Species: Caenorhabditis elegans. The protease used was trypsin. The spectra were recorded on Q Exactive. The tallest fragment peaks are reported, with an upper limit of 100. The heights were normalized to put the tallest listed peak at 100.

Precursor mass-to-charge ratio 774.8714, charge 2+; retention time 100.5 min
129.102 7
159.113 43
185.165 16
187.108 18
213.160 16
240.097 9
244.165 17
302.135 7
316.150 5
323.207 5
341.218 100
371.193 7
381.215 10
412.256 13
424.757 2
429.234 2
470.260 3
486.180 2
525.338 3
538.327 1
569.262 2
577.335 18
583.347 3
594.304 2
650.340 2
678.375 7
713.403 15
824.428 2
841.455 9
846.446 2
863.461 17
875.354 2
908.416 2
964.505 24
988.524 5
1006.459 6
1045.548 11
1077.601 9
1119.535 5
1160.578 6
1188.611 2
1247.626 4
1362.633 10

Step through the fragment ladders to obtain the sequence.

The neutral mass is 1547.728 Da for the 2+ precursor at m/z 774.8714.

y series (read from the C-terminus; start 19.018, water plus a proton):
y2 244.165: +225.147 = possibly K + P
y3 341.218: +97.053 = P
y4 412.256: +71.038 = A
y5 525.338: +113.082 = L/I
y7 713.403: +188.065 = possibly G + M, or S + T
y8 841.455: +128.052 = Q
y9 988.524: +147.069 = F
y10 1045.548: +57.024 = G
y11 1160.578: +115.030 = D
y13 1362.633: +202.055 = possibly D + S
Last y -> MH+ (whole peptide): 186.10 = possibly S + V

The b-ion series, read from the N-terminus, with a start of 1.007 (one proton):
b2 187.108: +186.101 = possibly S + V
b3 302.135: +115.027 = D

The complement of y 1160.578 lies 87.03 from b 302.135: S

Putting the steps together: (186.101 Da)DSDGFQ(188.065 Da)LAP(225.147 Da). This is not a full sequence. L is written for L/I.

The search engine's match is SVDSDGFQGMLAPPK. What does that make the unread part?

SV weighs 186.100, for the gap of 186.101.
GM weighs 188.062, for the gap of 188.065.
PK weighs 225.148, for the gap of 225.147.
Total: 1547.729 Da calculated, 1547.728 Da from the precursor.

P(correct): 99%
Peak annotations: y1-H2O = 129.102, a2 = 159.113, b2 = 187.108, y2 = 244.165, b3 = 302.135, y3-H2O = 323.207, y3 = 341.218, y4 = 412.256, b5-H2O = 486.180, y5 = 525.338, y7 = 713.403, y8-NH3 = 824.428, y8 = 841.455, b9-H2O = 875.354, y9 = 988.524, y10 = 1045.548, y11 = 1160.578, y13 = 1362.633
Probable second peptide in the scan: VLEQLTGQTPVFSK (2+, m/z 773.93): b2 = 213.160, y3 = 381.215, b4 = 470.260, y5 = 577.335, b5 = 583.347, y8 = 863.461, y9 = 964.505